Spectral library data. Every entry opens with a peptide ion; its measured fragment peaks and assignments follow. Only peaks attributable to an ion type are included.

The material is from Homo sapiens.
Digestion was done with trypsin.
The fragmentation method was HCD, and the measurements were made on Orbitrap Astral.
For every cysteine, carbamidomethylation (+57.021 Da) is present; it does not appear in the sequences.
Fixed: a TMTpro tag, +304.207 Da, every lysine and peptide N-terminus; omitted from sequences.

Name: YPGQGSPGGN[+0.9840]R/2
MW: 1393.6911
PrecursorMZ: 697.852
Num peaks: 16
112.086 122 R-NH3 immonium
175.118 846 y1
272.135 305 y2-H2O
273.120 96 y2-NH3
283.139 95 int(PGQ)
290.145 138 y2
305.214 334 whole tag
327.130 203 int(PGGN[+0.9840])
440.283 568 a1
468.279 999 b1
484.212 256 y5-NH3
501.241 154 y5
688.849 112 precursor-H2O(2+)
830.373 108 y9
894.464 110 b6
927.426 724 y10
ID confidence: 98%